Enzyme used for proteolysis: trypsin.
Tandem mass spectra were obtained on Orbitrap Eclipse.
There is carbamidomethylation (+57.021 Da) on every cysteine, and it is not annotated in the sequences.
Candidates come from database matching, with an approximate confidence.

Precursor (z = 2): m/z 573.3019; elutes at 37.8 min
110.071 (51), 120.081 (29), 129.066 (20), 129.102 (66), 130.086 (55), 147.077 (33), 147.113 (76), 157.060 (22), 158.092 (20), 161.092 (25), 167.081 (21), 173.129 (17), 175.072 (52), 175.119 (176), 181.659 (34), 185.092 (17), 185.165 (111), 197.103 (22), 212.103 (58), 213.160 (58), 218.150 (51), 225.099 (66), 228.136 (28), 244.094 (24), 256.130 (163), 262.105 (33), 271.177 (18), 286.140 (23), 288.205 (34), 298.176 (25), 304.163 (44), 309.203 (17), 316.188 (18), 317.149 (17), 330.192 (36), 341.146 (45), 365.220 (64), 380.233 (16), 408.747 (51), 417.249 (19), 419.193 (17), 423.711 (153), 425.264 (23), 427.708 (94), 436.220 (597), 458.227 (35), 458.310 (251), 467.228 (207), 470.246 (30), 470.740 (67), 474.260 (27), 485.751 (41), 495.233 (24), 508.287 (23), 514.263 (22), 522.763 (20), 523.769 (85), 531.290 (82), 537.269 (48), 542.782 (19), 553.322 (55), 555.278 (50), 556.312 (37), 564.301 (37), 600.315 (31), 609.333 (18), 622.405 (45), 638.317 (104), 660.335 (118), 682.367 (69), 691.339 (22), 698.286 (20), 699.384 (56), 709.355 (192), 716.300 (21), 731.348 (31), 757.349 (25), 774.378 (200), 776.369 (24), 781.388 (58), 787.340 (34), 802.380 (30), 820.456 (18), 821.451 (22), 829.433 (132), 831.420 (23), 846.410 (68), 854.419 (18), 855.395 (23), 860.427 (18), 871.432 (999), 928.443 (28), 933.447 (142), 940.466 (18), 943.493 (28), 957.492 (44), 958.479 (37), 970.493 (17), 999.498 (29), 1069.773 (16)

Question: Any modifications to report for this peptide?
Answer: No.

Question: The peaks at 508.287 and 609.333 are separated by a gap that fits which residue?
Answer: The difference is 101.046, which corresponds to threonine (T), residue mass 101.048.

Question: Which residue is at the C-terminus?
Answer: It is lysine (K).

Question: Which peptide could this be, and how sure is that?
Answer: VLSHATGDFAK (almost certain, 99%)

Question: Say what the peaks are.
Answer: imm(H) = 110.071 | imm(F) = 120.081 | y1-18 = 129.102 | y1-17 = 130.086 | y1 = 147.113 | a2 = 185.165 | b2 = 213.160 | y2 = 218.150 | y3 = 365.220 | y8^2 = 423.711 | y9-18^2 = 458.227 | y9^2 = 467.228 | b5 = 508.287 | y10^2 = 523.769 | y5 = 537.269 | parent-18^2 = 564.301 | b6 = 609.333 | y6 = 638.317 | y7-18 = 691.339 | y7 = 709.355 | b8 = 781.388 | y8 = 846.410 | b9 = 928.443 | y9 = 933.447 | b10 = 999.498

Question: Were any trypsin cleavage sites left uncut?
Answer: No missed sites.